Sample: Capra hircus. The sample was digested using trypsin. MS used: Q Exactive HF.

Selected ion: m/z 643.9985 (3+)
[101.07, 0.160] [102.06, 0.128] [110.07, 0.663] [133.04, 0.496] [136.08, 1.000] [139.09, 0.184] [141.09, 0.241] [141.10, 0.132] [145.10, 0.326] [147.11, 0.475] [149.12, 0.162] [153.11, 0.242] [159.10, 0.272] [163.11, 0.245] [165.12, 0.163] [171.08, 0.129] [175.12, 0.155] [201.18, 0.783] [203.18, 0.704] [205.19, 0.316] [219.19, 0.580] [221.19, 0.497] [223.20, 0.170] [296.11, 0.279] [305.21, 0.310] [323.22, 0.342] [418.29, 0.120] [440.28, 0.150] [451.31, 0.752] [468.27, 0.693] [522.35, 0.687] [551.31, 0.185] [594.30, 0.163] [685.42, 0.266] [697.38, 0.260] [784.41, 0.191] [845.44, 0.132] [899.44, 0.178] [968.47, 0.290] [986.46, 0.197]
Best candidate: (+304.21)-YTQSN(+0.98)SVC(+57.02)YAK(+304.21) [99%]
Modifications: an iTRAQ 8-plex tag on the N-terminus, deamidation on N5, carbamidomethylation on C8 and an iTRAQ 8-plex tag on K11
Calculated monoisotopic mass: 1928.9763 Da
Intensity explained: 42%
Identified fragments: 136.08 imm. Y, 451.31 y1+, 468.27 b1+, 522.35 y2+, 133.04 imm. C(cam), 968.47 b6-H2O+, 685.42 y3+, 697.38 b3+, 986.46 b6+, 784.41 b4+, 551.31 b2-H2O+, 899.44 b5+, 101.07 imm. Q, 440.28 a1+, 845.44 y4+